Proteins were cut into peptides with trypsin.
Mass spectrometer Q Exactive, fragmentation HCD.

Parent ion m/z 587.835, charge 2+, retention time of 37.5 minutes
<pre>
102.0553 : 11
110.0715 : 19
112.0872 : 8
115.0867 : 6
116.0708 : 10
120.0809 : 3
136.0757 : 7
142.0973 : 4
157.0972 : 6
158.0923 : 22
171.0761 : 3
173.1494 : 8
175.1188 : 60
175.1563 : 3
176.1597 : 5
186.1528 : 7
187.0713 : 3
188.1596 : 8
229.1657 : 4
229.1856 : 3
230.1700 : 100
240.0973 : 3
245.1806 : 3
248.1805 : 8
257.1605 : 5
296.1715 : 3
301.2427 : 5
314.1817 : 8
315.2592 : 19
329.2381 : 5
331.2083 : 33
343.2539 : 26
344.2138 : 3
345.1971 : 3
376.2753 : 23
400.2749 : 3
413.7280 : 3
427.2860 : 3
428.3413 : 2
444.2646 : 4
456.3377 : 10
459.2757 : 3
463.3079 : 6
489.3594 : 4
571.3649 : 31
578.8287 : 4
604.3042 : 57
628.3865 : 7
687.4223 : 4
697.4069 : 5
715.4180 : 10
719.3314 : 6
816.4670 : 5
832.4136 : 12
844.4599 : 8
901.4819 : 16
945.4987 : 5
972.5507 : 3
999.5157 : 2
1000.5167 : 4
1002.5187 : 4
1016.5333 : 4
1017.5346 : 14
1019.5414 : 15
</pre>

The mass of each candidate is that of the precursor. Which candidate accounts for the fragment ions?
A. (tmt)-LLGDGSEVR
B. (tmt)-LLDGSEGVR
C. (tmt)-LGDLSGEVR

The answer is B, (tmt)-LLDGSEGVR. Looking at matched b and y ions, we get 7 for A, 12 for B and 7 for C.

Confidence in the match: 0.99
Peak assignments:
102.0553 → immonium E
112.0872 → immonium R-17
157.0972 → int. GV
158.0923 → y1-17
175.1188 → y1
187.0713 → int. EG
230.1700 → cleaved tag
257.1605 → y2-17
314.1817 → y3-17
315.2592 → a1
331.2083 → y3
343.2539 → b1
428.3413 → a2
456.3377 → b2
571.3649 → b3
578.8287 → parent-18(2+)
604.3042 → y6
628.3865 → b4
687.4223 → a5
697.4069 → b5-18
715.4180 → b5
719.3314 → y7
816.4670 → a6
832.4136 → y8
844.4599 → b6
901.4819 → b7